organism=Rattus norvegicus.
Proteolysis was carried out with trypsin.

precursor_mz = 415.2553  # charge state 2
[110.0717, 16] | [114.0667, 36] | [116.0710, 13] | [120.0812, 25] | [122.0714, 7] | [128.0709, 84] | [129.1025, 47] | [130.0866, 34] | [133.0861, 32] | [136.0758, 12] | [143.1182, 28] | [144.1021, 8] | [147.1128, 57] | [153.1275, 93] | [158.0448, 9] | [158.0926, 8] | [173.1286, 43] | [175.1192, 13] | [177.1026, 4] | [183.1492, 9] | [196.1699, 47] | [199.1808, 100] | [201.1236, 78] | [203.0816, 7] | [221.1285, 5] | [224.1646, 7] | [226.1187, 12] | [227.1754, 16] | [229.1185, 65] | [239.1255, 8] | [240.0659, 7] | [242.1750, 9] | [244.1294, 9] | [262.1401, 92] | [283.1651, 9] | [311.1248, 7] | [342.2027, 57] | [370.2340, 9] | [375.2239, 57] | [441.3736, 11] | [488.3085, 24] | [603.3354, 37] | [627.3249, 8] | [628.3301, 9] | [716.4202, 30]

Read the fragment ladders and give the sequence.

The precursor is at m/z 415.2553, its charge is 2+, and its neutral mass is 828.496 Da.

y series, C-terminal residue first, counted from water plus a proton (19.018):
y1 147.1128: +128.0950 = K
y2 262.1401: +115.0273 = D
y3 375.2239: +113.0838 = L/I
y4 488.3085: +113.0846 = L/I
y5 603.3354: +115.0269 = D
y6 716.4202: +113.0848 = L/I
MH+ exceeds the last y ion by 113.08, corresponding to L/I

b ladder, starting at 1.007 for a proton, read from the N-terminus:
b2 227.1754: +226.1681 = maybe L/I + L/I
b3 342.2027: +115.0273 = D

The spectrum is assigned to ILDILDK, calculated mass 828.496 Da. Note that the steps do not separate L from I.

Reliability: 99%
Peak assignments: 129.1025 -> y1-H2O | 130.0866 -> y1-NH3 | 147.1128 -> y1 | 199.1808 -> a2 | 227.1754 -> b2 | 244.1294 -> y2-H2O | 262.1401 -> y2 | 342.2027 -> b3 | 375.2239 -> y3 | 488.3085 -> y4 | 603.3354 -> y5 | 716.4202 -> y6